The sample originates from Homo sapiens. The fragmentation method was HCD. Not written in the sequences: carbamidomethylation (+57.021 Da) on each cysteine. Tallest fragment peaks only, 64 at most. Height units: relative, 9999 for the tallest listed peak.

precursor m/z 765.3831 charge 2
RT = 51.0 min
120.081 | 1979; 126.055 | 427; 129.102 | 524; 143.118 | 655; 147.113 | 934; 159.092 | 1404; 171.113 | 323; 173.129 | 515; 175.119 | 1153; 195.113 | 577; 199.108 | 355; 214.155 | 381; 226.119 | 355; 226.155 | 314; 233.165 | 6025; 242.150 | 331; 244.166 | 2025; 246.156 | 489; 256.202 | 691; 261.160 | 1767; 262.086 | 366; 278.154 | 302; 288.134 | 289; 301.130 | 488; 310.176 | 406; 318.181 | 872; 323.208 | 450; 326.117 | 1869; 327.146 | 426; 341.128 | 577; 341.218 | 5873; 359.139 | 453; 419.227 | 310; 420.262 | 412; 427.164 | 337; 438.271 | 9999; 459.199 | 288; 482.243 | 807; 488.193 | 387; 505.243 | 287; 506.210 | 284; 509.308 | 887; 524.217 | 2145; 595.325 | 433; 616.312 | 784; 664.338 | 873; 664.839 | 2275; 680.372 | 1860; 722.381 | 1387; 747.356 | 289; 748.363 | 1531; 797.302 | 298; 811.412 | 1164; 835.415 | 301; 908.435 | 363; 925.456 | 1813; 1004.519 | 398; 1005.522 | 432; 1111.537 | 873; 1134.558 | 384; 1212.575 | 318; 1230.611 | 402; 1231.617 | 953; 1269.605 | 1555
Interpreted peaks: 147.113 -> y1 +K; 244.166 -> y2 +P; 341.218 -> y3 +P; 438.271 -> y4 +P; 509.308 -> y5 +A; 680.372 -> y7 +GN; 811.412 -> y8 +M; 925.456 -> y9 +N; 1111.537 -> y10 +W; 1212.575 -> y11 +T; 1269.605 -> y12 +G; 261.160 -> b2 +FI; 318.181 -> b3 +G; 419.227 -> b4 +T; 129.102 -> y1-18; 226.155 -> y2-18; 323.208 -> y3-18; 420.262 -> y4-18; 908.435 -> y9-17; 233.165 -> a2; 143.118 -> int. IG-28; 171.113 -> int. IG; 195.113 -> int. PP; 288.134 -> int. TW; 301.130 -> int. WN; 459.199 -> int. GTWN; 120.081 -> F immonium; 159.092 -> W immonium
First choice: FIGTWNMGNAPPPK
Estimated probability: 0.99
Elemental formula: C71H104N18O18S
Monoisotopic mass: 1528.7497 Da
Error: +1.3 ppm
Bonds covered: 11 of 13
Protein match: Phosphatidylinositol 3,4,5-trisphosphate 5-phosphatase 1 (INPP5D, Q92835)
Protein positions: 407-420
Precursor neutral mass: 1528.752 Da
Order not fixed by the main ion series: F1-I2, G8-N9